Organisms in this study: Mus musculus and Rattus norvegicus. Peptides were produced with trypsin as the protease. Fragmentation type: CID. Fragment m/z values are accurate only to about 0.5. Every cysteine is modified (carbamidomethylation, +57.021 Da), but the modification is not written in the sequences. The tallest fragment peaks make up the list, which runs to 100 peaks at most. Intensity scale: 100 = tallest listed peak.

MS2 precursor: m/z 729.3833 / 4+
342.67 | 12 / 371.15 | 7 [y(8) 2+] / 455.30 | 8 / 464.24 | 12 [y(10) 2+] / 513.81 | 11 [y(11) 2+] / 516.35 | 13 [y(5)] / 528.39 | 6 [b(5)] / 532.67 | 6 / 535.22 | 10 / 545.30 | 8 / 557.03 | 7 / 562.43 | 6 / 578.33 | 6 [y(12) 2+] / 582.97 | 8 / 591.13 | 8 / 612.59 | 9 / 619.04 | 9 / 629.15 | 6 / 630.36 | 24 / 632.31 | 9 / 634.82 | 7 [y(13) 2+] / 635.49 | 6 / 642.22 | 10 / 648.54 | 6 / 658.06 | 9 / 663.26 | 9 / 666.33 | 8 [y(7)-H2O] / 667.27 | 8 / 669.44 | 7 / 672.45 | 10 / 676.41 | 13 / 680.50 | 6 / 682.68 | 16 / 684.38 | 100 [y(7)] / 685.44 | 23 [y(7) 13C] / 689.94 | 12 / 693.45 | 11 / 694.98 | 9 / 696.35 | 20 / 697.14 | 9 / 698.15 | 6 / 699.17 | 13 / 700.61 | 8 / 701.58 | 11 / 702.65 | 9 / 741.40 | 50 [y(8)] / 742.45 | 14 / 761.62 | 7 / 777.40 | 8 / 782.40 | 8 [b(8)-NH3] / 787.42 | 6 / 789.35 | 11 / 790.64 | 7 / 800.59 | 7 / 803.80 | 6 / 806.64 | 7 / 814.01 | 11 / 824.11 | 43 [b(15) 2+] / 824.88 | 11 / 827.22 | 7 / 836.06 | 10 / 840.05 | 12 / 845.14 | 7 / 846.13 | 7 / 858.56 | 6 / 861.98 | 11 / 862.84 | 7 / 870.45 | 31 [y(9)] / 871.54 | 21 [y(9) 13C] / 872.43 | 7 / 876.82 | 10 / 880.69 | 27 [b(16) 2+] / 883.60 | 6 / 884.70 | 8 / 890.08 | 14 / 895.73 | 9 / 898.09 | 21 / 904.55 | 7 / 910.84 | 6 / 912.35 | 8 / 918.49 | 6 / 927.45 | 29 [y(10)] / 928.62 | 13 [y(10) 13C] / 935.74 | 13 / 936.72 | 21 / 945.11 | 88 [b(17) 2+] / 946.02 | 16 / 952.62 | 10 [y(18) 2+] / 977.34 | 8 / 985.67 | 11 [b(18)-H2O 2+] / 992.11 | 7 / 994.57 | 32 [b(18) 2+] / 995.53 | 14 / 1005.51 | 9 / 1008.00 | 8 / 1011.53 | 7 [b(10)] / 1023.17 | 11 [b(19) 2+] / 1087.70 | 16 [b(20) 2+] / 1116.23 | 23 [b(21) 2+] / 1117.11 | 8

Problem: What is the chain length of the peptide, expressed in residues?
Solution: A total of 28 residues.

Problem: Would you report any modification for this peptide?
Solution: No, none.

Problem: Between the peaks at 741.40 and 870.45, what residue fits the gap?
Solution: For a gap of 129.05, the match is glutamate (E), with residue mass 129.04.

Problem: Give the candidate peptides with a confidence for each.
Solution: TQAQVSSPIVTENKYIEVGEGPAALQGK (confidence 0.99)

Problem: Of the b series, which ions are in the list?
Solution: b5, b10, b15, b16, b17, b18, b19, b20 and b21.

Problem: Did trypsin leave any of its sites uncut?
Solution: Cleavage did not occur after K14; the total is 1.

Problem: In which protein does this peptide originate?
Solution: Rho GTPase-activating protein 32 (Arhgap32, Q811P8, Mus musculus), residues 607 to 634.